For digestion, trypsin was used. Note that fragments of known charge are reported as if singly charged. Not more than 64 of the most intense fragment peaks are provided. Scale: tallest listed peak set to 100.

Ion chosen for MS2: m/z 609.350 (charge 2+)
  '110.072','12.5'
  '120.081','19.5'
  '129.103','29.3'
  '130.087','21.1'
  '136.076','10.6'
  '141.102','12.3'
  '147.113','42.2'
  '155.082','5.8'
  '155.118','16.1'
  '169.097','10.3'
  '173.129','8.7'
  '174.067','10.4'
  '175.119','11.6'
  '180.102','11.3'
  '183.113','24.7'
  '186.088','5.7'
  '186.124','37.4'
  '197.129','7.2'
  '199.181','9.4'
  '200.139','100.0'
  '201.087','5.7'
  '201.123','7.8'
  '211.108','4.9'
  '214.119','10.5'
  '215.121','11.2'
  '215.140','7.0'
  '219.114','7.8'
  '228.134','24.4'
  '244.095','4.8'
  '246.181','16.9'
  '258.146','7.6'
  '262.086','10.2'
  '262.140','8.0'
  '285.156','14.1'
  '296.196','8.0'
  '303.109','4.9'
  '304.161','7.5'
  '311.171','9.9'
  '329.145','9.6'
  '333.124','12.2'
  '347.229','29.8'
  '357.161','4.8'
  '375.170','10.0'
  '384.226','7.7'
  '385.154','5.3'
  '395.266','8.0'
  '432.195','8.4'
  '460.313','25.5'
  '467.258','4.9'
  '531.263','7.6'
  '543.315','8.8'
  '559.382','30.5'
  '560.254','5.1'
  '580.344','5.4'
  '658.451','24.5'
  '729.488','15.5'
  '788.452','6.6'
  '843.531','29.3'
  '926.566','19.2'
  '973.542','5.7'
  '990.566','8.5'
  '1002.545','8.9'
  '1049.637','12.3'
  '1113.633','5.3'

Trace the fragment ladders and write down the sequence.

Precursor record: m/z 609.350 | charge 2+ | neutral mass 1216.685 Da.

y series, C-terminal residue first, counted from water plus a proton (19.018):
y1 147.113: +128.095 = K
y2 246.181: +99.068 = V
y3 347.229: +101.048 = T
y4 460.313: +113.084 = L/I
y5 559.382: +99.069 = V
y6 658.451: +99.069 = V
y7 729.488: +71.037 = A
y8 843.531: +114.043 = N
y9 990.566: +147.035 = M(+15.99)
MH+ minus the last y ion: 227.13 = perhaps A + R, or L/I + N, or Q + V (order unknown)

b ions: N-terminus first, starting mass one proton (1.007):
b2 228.134: +227.127 = perhaps A + R, or L/I + N, or Q + V (order unknown)
b3 375.170: +147.036 = M(+15.99)
b5 560.254: +185.084 = perhaps A + N, or G + Q (order unknown)

Combined: [gap 227.127]M(+15.99)NAVVLTVK. These steps give only the mass of each gap. Each L may be isoleucine.

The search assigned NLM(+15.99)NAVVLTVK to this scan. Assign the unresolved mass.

NL accounts for the 227.127 gap (calc. 227.127).
Peptide mass: 1216.685 Da (calculated).

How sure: 99%
Peak assignments:
| m/z | ion |
|---|---|
| 129.103 | y1-H2O |
| 130.087 | y1-NH3 |
| 147.113 | y1 |
| 173.129 | int. TV-CO |
| 183.113 | int. TV-H2O |
| 186.088 | int. NA |
| 197.129 | int. LT-H2O |
| 200.139 | a2 |
| 201.123 | int. TV |
| 211.108 | b2-NH3 |
| 215.140 | int. LT |
| 228.134 | b2 |
| 246.181 | y2 |
| 262.086 | int. M(+15.99)N |
| 285.156 | int. NAV |
| 311.171 | b3-CH4SO |
| 333.124 | int. M(+15.99)NA |
| 347.229 | y3 |
| 357.161 | b3-H2O |
| 375.170 | b3 |
| 384.226 | int. NAVV |
| 432.195 | int. M(+15.99)NAV |
| 460.313 | y4 |
| 559.382 | y5 |
| 560.254 | b5 |
| 658.451 | y6 |
| 729.488 | y7 |
| 843.531 | y8 |
| 926.566 | y9-CH4SO |
| 973.542 | y9-NH3 |
| 990.566 | y9 |